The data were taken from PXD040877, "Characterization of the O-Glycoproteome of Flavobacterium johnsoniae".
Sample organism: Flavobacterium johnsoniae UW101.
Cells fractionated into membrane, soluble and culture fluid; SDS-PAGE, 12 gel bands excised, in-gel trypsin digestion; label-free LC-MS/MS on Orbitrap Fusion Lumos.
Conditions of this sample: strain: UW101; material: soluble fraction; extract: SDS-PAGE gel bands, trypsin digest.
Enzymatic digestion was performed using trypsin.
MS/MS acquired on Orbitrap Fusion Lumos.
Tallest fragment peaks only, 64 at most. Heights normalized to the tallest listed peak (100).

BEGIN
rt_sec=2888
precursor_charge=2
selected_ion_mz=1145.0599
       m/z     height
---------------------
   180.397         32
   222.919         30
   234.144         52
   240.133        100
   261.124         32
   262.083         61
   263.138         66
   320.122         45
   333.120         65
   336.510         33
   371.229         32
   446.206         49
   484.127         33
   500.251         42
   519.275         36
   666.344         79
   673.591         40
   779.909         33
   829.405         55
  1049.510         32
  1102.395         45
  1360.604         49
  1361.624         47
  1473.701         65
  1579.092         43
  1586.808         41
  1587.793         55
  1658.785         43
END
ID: ASVLM[Oxidation]NALIEETTAYFDGLKS 90%
PTMs: oxidation on M5
Calculated monoisotopic mass: 2288.1246 Da
Bonds covered: 8 of 20
Source protein: Propionate 3-nitronate monooxygenase (Fjoh_3992, A5FCS2)
Location: 341-361
Species: Flavobacterium johnsoniae
Observed mass: 2288.105 Da
Stretches of unproven order: A1-L4, M5-A7, E10-A14, D17-L19, K20-S21
Ion assignments: y2 (234.14), b3-H2O (240.13), int LM[Oxidation] (261.12), int M[Oxidation]N (262.08), int FDG (320.12), int M[Oxidation]NA (333.12), b4 (371.23), int LM[Oxidation]NA (446.21), b5-H2O (500.25), y5 (519.28), y6 (666.34), y7 (829.41), y12 (1360.60), y13 (1473.70), y14 (1586.81)